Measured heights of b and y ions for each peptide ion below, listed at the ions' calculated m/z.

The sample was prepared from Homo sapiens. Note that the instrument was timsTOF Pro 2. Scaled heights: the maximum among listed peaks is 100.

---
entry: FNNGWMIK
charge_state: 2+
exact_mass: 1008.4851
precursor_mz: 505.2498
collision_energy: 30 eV
mass_to_charge: [262.119, 391.237, 577.317, 748.381, 750.303, 862.424]
y: [79, 81, 100, 64, 55, 49]
annotation: ["b2", "y3", "y4", "y6", "b6", "y7"]

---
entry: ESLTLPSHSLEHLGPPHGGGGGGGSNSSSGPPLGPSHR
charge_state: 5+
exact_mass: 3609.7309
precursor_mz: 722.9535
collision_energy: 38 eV
mass_to_charge: [382.214, 399.210, 430.741, 459.251, 496.263, 544.298, 553.284, 666.333, 666.368, 690.337, 722.875, 763.421, 799.912, 860.474, 917.495, 958.441, 1004.527, 1292.634]
y: [60, 75, 89, 70, 62, 69, 77, 79, 59, 100, 81, 87, 86, 33, 30, 79, 68, 20]
annotation: ["y7^2", "y3", "y8^2", "y9^2", "y4", "b5", "y5", "b12^2", "y6", "y14^2", "b13^2", "y7", "b15^2", "y8", "y9", "y22^2", "y10", "y13"]

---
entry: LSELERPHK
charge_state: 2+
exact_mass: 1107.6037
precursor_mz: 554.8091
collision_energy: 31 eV
mass_to_charge: [284.172, 537.326, 666.368, 728.394, 779.452, 908.495, 962.505, 995.527]
y: [63, 51, 49, 36, 100, 47, 32, 60]
annotation: ["y2", "y4", "y5", "b6", "y6", "y7", "b8", "y8"]

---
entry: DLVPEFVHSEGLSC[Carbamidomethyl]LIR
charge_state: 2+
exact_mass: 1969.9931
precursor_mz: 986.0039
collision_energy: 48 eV
mass_to_charge: [401.287, 561.318, 818.455, 1034.530, 1171.589, 1210.574]
y: [100, 96, 71, 63, 89, 99]
annotation: ["y3", "y4", "y7", "y9", "y10", "b11"]

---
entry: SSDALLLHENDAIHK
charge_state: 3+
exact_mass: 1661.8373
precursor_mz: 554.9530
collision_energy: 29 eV
mass_to_charge: [595.320, 651.862, 687.380, 700.388, 744.894, 788.410, 826.405, 963.464, 1076.548]
y: [100, 49, 47, 19, 31, 9, 10, 40, 16]
annotation: ["y10^2", "y11^2", "y12^2", "b7", "y13^2", "y14^2", "y7", "y8", "y9"]

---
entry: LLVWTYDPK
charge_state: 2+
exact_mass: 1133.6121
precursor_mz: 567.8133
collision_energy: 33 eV
mass_to_charge: [244.166, 359.193, 522.256, 623.304, 809.383, 908.451, 1021.535]
y: [93, 45, 71, 100, 37, 66, 37]
annotation: ["y2", "y3", "y4", "y5", "y6", "y7", "y8"]

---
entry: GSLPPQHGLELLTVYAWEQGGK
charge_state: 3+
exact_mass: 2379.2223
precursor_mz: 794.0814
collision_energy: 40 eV
mass_to_charge: [261.156, 355.198, 389.214, 444.240, 508.762, 518.257, 519.256, 565.304, 569.780, 672.370, 704.336, 717.368, 721.904, 774.389, 775.373, 803.927, 887.473, 938.437, 1016.516, 1037.505, 1060.544, 1062.050, 1117.566, 1118.592, 1129.600, 1138.553, 1242.684, 1251.637]
y: [54, 47, 44, 70, 58, 54, 39, 100, 52, 52, 52, 45, 67, 39, 55, 67, 37, 58, 47, 36, 51, 63, 10, 36, 52, 88, 45, 26]
annotation: ["y3", "b4", "y4", "b9^2", "b10^2", "y5", "y9^2", "b11^2", "y10^2", "b13^2", "y6", "b7", "b14^2", "b8", "y7", "y14^2", "b9", "y8", "b10", "y9", "b19^2", "y19^2", "b21^2", "y20^2", "b11", "y10", "b12", "y11"]

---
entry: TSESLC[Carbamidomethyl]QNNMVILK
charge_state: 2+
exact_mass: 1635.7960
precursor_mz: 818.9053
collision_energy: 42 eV
mass_to_charge: [373.281, 405.162, 472.349, 518.246, 603.390, 717.433, 831.476, 959.534, 1119.565, 1264.530, 1319.681]
y: [78, 64, 92, 57, 53, 94, 100, 40, 58, 6, 6]
annotation: ["y3", "b4", "y4", "b5", "y5", "y6", "y7", "y8", "y9", "b11", "y11"]

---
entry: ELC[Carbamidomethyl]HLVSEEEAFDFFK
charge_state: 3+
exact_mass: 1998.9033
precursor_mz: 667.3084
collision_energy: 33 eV
mass_to_charge: [294.181, 376.692, 387.695, 441.250, 540.224, 556.277, 613.772, 653.308, 703.345, 752.376, 774.382, 799.380, 839.408, 903.425, 968.451, 1032.467, 1097.493, 1226.536, 1248.542, 1297.573]
y: [56, 67, 59, 43, 45, 56, 100, 53, 48, 42, 87, 77, 54, 90, 27, 33, 60, 42, 47, 23]
annotation: ["y2", "b6^2", "y6^2", "y3", "b4", "y4", "b10^2", "b5", "y5", "b6", "y6", "y13^2", "b7", "y7", "b8", "y8", "b9", "b10", "y10", "b11"]

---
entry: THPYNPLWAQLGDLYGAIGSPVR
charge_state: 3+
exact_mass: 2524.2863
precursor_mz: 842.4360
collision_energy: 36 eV
mass_to_charge: [458.272, 460.253, 505.248, 515.294, 540.767, 613.273, 628.378, 661.338, 710.326, 723.391, 747.362, 756.436, 823.410, 851.949, 913.947, 919.500, 1006.007, 1009.489, 1032.584, 1080.526, 1147.611, 1204.632, 1208.585]
y: [40, 43, 93, 100, 41, 27, 76, 47, 33, 95, 52, 40, 29, 39, 53, 35, 49, 36, 9, 54, 34, 10, 23]
annotation: ["y4", "y9^2", "b8^2", "y5", "b9^2", "b5", "y6", "b11^2", "b6", "y14^2", "b13^2", "y8", "b7", "y16^2", "b16^2", "y9", "b18^2", "b8", "y10", "b9", "y11", "y12", "b10"]

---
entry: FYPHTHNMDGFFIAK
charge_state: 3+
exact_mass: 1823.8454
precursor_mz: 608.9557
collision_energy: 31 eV
mass_to_charge: [311.139, 408.192, 478.302, 600.748, 640.808, 646.298, 674.282, 682.392, 709.338, 757.864, 797.419, 839.396, 928.460, 1042.503, 1179.562, 1280.609]
y: [92, 70, 78, 74, 100, 48, 67, 54, 75, 53, 53, 67, 67, 28, 44, 23]
annotation: ["b2", "b3", "y4", "b10^2", "y11^2", "b5", "b11^2", "y6", "y12^2", "y13^2", "y7", "y14^2", "y8", "y9", "y10", "y11"]

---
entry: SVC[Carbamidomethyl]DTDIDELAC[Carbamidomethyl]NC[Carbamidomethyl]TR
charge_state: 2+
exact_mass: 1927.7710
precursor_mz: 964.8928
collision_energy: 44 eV
mass_to_charge: [347.138, 462.165, 710.271, 781.308, 894.392, 1138.462, 1366.573]
y: [57, 74, 46, 63, 100, 8, 29]
annotation: ["b3", "b4", "y5", "y6", "y7", "y9", "y11"]

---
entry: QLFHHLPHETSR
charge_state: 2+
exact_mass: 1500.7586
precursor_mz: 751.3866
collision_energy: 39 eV
mass_to_charge: [242.150, 363.199, 526.277, 663.336, 726.353, 776.420, 839.437, 976.496, 1113.555, 1260.623]
y: [33, 65, 56, 39, 100, 66, 32, 30, 36, 63]
annotation: ["b2", "y3", "b4", "b5", "y6", "b6", "y7", "y8", "y9", "y10"]

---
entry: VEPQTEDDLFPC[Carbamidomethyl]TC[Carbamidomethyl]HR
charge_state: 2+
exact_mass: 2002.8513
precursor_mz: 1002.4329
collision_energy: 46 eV
mass_to_charge: [472.209, 684.320, 733.287, 799.347, 830.340, 914.374, 977.408, 1027.458, 1090.492, 1205.519, 1320.546, 1449.589, 1550.636]
y: [65, 63, 60, 53, 100, 37, 77, 51, 14, 76, 53, 7, 56]
annotation: ["y3", "b6", "y5", "b7", "y6", "b8", "y7", "b9", "y8", "y9", "y10", "y11", "y12"]